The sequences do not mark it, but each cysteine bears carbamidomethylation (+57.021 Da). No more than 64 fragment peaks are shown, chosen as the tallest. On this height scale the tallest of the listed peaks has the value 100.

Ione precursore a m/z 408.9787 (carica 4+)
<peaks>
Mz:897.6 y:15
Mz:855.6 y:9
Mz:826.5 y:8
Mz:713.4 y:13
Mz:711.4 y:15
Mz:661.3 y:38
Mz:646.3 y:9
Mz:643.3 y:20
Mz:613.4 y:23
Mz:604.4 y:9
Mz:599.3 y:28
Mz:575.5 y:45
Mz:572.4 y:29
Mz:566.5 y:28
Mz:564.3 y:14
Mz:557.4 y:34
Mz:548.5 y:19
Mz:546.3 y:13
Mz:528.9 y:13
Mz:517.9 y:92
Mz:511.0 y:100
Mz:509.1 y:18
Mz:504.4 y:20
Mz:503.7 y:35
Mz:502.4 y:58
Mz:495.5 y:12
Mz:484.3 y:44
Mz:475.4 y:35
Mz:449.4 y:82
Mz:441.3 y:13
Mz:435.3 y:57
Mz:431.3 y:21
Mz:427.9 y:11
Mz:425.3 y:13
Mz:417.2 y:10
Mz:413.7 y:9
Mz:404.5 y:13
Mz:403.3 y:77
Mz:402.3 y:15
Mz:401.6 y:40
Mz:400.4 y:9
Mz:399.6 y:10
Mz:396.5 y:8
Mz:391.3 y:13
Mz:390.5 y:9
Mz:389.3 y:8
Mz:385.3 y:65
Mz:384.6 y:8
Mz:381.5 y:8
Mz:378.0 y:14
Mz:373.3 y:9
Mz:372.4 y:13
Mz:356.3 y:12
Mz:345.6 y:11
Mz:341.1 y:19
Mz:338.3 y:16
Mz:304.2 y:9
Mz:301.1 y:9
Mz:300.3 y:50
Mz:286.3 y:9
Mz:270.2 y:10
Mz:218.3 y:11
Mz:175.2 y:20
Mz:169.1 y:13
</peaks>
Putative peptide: RLDVEAGRHPVVER, probability 99%
Mods: none
Formula: C69H117N25O21
Precursor mass error: +0.1 ppm
Bonds covered: 11 of 13
Order not fixed by the main ion series: R1-L2, G7-R8
Assignments:
m/z 175.2: y1
m/z 270.2: b2
m/z 300.3: b8+++ or y5++
m/z 304.2: y2
m/z 385.3: b3
m/z 403.3: y3
m/z 404.5: y3 isotope
m/z 449.4: b8++
m/z 475.4: y8++
m/z 484.3: b4
m/z 502.4: y4
m/z 511.0: y9++
m/z 517.9: b9++
m/z 557.4: b10-H2O++
m/z 566.5: b10++ or y10-H2O++
m/z 575.5: y10++
m/z 599.3: y5
m/z 613.4: b5
m/z 897.6: b8

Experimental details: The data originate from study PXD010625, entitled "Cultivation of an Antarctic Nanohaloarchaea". Sample details: run type: fraction series; organism: Candidatus Nanohaloarchaeum antarcticus with Halorubrum lacusprofundi (enrichment co-culture); material: cells (whole cell protein extract); extract: SDS-PAGE gel slice, in-gel trypsin digest; fraction: gel slice 95-175 kDa. Cleaved with trypsin. The mass spectrometer used for acquisition was Orbitrap Fusion Lumos. Fragment m/z values are accurate only to about 0.5.